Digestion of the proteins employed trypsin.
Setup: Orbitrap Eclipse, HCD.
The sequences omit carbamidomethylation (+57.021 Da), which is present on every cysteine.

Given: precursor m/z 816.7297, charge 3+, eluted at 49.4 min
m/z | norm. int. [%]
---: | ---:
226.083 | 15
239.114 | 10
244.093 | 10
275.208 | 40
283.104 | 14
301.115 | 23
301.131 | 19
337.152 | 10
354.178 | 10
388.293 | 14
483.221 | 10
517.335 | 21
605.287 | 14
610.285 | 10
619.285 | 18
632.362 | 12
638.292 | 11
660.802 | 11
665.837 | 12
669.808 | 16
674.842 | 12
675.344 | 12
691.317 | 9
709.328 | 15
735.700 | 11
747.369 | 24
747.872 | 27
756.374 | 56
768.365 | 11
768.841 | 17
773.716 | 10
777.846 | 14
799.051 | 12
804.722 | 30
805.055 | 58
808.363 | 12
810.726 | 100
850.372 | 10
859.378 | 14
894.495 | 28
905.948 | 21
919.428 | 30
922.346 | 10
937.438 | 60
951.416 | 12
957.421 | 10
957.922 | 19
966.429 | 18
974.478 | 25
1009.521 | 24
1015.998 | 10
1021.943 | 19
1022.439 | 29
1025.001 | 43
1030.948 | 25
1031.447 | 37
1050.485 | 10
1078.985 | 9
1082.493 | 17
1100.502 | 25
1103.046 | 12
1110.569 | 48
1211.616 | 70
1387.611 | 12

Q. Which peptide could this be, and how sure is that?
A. ENGVTHAIDYHTTDYVDEIKK 99%

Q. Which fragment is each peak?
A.
226.08 → b2-H2O
239.11 → internal-TH
244.09 → b2
275.21 → y2
283.10 → b3-H2O
301.12 → b3
301.13 → internal-YH
388.29 → y3
483.22 → b5-H2O
517.34 → y4
610.29 → b11-H2O++
619.29 → b11++
632.36 → y5
638.29 → b6
660.80 → b12-H2O++
665.84 → y11-H2O++
669.81 → b12++
674.84 → y11++
675.34 → y11++ iso1
691.32 → b7-H2O
709.33 → b7
735.70 → y19+++
747.37 → y12-H2O++
747.87 → y12-H2O++ iso1
756.37 → y12++
768.84 → b14-H2O++
773.72 → y20+++
777.85 → b14++
810.73 → prec-H2O+++
850.37 → b15-H2O++
859.38 → b15++
894.50 → y7
905.95 → y15++
919.43 → b9-H2O
937.44 → b9
957.42 → b17-H2O++
957.92 → b17-H2O++ iso1
966.43 → b17++
974.48 → y16++
1009.52 → y8
1016.00 → y17-H2O++
1021.94 → b18-H2O++
1022.44 → b18-NH3++
1025.00 → y17++
1030.95 → b18++
1031.45 → b18++ iso1
1078.99 → b19-NH3++
1082.49 → b10-H2O
1100.50 → b10
1103.05 → y19++
1110.57 → y9
1211.62 → y10